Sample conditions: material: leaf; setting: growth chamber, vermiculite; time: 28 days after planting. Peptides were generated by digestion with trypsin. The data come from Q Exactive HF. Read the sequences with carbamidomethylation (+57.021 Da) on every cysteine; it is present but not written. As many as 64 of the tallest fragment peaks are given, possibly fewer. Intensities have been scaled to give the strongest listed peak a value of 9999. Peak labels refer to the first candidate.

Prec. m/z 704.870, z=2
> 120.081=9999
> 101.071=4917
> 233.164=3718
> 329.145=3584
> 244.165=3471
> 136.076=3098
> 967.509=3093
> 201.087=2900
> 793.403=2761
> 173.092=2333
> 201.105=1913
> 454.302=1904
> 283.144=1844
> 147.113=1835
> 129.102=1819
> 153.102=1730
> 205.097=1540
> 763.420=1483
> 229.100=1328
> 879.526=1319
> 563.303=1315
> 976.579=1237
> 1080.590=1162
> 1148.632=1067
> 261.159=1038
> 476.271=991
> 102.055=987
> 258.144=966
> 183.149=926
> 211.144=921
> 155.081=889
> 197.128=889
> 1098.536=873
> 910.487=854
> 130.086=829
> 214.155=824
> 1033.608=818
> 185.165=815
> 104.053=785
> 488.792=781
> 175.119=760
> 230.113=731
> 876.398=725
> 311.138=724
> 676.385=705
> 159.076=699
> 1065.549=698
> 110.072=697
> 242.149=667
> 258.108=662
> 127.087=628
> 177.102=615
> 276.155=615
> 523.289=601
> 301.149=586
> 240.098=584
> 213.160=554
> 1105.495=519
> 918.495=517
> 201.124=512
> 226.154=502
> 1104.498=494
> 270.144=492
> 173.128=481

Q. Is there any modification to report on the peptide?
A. Nope.

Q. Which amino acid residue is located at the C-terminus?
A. K, lysine.

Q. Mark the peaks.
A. y1+ +K at 147.113, y2+ +E at 276.155, y4+ +SI at 476.271, y5+ +S at 563.303, y6+ +L at 676.385, y7+ +S at 763.420, y8+ +F at 910.487, y9+ +G at 967.509, y10+ +L at 1080.590, b2+ +AE at 201.087, b3+ +Q at 329.145, y1-H2O+ at 129.102, y1-NH3+ at 130.086, y2-H2O+ at 258.144, b3-H2O+ at 311.138, a2+ at 173.092, a3+ at 301.149, Q immonium at 101.071, E immonium at 102.055, F immonium at 120.081

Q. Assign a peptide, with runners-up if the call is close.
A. AEQLGFSLSSIEK
Posterior probability: 0.99
Probable co-eluting peptide: LFDGPPTNLPLPK [z=2] - y2+ at 244.165, b2+ at 261.159, y4+ at 454.302, y8+ at 879.526, y9+ at 976.579, y10+ at 1033.608, y11+ at 1148.632